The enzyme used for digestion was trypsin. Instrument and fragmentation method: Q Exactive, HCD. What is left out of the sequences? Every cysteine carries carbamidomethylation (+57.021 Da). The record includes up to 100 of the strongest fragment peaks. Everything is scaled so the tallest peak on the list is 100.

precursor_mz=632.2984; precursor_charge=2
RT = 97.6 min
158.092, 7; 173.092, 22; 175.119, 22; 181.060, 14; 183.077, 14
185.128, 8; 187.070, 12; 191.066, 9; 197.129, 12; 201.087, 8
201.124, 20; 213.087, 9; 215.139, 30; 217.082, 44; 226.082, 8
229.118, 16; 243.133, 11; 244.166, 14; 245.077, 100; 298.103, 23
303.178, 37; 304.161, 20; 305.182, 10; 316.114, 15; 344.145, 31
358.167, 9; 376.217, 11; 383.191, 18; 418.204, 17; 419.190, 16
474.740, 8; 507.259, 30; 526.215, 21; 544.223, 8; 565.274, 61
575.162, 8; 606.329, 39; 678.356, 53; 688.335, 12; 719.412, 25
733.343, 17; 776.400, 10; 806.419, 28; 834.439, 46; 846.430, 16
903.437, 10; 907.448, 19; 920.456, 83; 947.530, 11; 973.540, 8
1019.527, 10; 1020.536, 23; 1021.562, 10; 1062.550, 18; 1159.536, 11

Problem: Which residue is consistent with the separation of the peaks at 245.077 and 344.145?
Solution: The difference is 99.068, which corresponds to valine (V), residue mass 99.068.

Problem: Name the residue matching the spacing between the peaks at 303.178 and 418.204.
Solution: The residue mass of aspartate (D) is 115.027, which matches the gap of 115.026.

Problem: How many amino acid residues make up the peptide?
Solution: Number of residues: 11.

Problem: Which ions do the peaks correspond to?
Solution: 175.12 y1 +R; 303.18 y3 +GA; 418.20 y4 +D; 565.27 y5 +F; 678.36 y6 +L; 806.42 y7 +Q; 920.46 y8 +N; 1019.53 y9 +V; 245.08 b2 +DE; 344.15 b3 +V; 158.09 y1-NH3; 903.44 y8-NH3; 217.08 a2; 201.12 EV-CO internal; 229.12 EV internal

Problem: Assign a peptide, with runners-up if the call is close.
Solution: {"DEVNQLFDGAR": "very likely, 90%"}
Another precursor seems to contribute: EADLDIVMAGTK, charge 2, m/z 631.82; its peaks: 201.09 b2; 305.18 y3; 316.11 b3; 376.22 y4; 507.26 y5; 544.22 b5; 606.33 y6; 719.41 y7; 834.44 y8; 1062.55 y10